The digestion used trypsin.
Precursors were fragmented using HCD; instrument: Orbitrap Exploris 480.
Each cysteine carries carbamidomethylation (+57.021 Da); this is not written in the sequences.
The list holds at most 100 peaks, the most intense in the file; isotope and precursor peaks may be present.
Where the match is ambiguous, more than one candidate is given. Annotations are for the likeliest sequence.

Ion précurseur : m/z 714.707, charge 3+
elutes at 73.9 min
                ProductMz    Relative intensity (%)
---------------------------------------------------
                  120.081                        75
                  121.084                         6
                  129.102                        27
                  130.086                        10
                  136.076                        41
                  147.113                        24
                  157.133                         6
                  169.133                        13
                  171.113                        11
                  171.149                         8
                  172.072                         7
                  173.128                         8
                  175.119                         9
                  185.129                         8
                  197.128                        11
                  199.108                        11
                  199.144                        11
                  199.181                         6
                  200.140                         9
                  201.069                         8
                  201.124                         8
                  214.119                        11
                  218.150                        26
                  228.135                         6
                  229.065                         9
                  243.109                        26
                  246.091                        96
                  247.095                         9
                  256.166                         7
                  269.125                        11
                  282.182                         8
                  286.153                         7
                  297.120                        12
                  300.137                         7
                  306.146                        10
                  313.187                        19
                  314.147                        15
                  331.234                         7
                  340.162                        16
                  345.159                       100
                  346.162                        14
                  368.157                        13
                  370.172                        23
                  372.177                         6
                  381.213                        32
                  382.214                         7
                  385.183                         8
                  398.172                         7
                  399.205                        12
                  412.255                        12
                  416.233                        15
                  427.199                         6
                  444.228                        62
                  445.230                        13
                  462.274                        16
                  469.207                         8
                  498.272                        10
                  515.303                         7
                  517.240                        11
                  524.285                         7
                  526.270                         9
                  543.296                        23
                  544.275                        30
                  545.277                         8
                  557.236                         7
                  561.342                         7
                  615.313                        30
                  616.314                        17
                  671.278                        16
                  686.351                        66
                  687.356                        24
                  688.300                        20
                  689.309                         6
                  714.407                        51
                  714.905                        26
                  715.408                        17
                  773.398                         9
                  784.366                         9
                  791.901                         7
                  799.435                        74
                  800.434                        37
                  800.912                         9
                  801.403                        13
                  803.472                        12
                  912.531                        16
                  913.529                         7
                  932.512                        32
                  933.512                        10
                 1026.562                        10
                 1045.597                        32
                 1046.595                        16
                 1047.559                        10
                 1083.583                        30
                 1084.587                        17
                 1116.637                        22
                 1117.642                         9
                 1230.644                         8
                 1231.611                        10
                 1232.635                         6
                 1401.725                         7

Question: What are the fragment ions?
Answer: 147.113 (y1), 218.150 (y2), 381.213 (y3), 544.275 (y4), 615.313 (y5), 686.351 (y6), 799.435 (y7), 1026.562 (y9), 1083.583 (y10), 1230.644 (y11), 1401.725 (y13), 246.091 (b2), 345.159 (b3), 444.228 (b4), 543.296 (b5), 129.102 (y1-18), 130.086 (y1-17), 200.140 (y2-18), 201.124 (y2-17), 791.901 (y15-17^2), 229.065 (b2-17), 427.199 (b4-17), 526.270 (b5-17), 416.233 (a4), 515.303 (a5), 157.133 (int LA-28), 169.133 (int VP-28), 171.113 (int PT-28), 171.149 (int VV-28), 172.072 (int GN), 185.129 (int LA), 197.128 (int VP), 199.108 (int PT), 199.144 (int VV), 214.119 (int NV), 228.135 (int NI), 256.166 (int LAA), 306.146 (int AAY), 313.187 (int NVV), 370.172 (int PTGN), 398.172 (int AYY), 412.255 (int NVVV), 469.207 (int AAYY), 517.240 (int PTGNF), 120.081 (imm. F), 136.076 (imm. Y), 121.084 (imm. F iso1), 247.095 (b2 iso1), 346.162 (b3 iso1), 382.214 (y3 iso1), 445.230 (b4 iso1), 545.277 (y4 iso1), 616.314 (y5 iso1), 687.356 (y6 iso1), 800.434 (y7 iso1), 1084.587 (y10 iso1)

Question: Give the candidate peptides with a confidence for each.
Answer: MNVVVPTGNFGNILAAYYAK (99%)

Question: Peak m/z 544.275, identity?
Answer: mz=544.275; ion=y4; description=the last 4 residues (YYAK), charge 1+

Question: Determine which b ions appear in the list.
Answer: b2, b3, b4 and b5.

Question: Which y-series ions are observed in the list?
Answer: y1, y2, y3, y4, y5, y6, y7, y9, y10, y11 and y13.